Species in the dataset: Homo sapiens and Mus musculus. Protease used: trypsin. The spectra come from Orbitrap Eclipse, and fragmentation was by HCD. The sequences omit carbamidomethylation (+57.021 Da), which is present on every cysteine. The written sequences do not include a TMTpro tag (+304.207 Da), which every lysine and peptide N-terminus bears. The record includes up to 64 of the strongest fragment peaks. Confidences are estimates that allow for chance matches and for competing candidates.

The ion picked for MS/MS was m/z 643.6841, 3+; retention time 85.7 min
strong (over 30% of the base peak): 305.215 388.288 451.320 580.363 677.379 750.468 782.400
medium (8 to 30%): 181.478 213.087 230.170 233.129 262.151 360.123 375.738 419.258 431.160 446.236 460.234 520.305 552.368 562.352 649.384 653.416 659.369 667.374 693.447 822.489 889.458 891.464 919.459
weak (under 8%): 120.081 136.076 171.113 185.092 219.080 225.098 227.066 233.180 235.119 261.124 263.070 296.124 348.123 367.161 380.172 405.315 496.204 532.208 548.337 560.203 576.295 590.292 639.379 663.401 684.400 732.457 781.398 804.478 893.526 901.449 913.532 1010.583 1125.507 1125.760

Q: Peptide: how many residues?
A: The peptide has 11 residues.

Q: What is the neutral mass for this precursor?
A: 1928.030 Da, calculated as (m/z − 1.00728) × 3.

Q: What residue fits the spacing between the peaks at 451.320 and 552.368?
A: The gap is 101.048, which matches threonine (T), residue mass 101.048.

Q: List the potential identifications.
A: NTFDHPYPTTK
Posterior probability: 0.99

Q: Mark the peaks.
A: y1 +K at 451.32, y2 +T at 552.37, y3 +T at 653.42, y4 +P at 750.47, y4^2+ at 375.74, y5 +Y at 913.53, y6 +P at 1010.58, b1 +N at 419.26, b2 +T at 520.31, b3 +F at 667.37, b4 +D at 782.40, b5 +H at 919.46, b5^2+ at 460.23, b7^2+ +PY at 590.29, y4-H2O at 732.46, b5-H2O at 901.45, a3 at 639.38, a5 at 891.46, imm. F at 120.08, imm. Y at 136.08, intact tag at 305.22